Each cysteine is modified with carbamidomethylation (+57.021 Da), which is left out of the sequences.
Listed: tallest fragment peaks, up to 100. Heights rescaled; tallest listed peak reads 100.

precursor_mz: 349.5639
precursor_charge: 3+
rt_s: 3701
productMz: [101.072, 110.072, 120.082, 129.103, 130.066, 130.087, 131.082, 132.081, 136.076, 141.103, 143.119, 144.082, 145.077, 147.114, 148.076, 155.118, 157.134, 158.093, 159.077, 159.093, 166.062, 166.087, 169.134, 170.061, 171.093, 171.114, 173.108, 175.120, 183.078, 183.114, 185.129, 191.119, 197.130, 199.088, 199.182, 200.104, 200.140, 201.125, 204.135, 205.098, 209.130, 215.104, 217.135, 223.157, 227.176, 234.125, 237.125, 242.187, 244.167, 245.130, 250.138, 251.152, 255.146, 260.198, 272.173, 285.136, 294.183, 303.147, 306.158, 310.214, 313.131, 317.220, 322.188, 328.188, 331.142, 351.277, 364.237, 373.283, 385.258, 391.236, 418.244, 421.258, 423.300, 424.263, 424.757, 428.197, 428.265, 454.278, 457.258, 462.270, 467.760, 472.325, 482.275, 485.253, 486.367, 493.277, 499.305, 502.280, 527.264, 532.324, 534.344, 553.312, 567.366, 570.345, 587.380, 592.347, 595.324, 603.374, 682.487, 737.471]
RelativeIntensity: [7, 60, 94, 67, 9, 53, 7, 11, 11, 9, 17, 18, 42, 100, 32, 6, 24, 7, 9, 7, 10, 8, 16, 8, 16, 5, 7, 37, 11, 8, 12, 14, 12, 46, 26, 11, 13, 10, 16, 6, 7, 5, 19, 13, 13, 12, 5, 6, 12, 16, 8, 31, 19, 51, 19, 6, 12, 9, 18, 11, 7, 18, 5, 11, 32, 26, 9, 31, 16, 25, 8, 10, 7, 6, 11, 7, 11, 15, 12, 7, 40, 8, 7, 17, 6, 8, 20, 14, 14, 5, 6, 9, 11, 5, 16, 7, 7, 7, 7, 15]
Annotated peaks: 147.114 = y(1); 260.198 = y(2); 373.283 = y(3); 486.367 = y(4); 682.487 = y(6); 129.103 = y(1)-H2O; 130.087 = y(1)-NH3; 242.187 = y(2)-H2O; 200.140 = a(2); 110.072 = imm H
First choice: NIHPVIIIK (confidence 99%)
Molecular formula: C50H87N13O11 | Precursor error: +4.8 ppm | Intensity explained: 24% | From protein: T-complex protein 1 subunit gamma (CCT3, Q5AK16) | Location: 116-124 | Neutral mass: 1045.670 Da | Residues the ladder does not order: N1-H3, P4-V5

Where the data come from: Organism of origin: Candida albicans. The sample: material: isolated mitochondria; extract: FASP trypsin digest. For digestion, trypsin was used. Setup: LTQ Orbitrap Elite, HCD.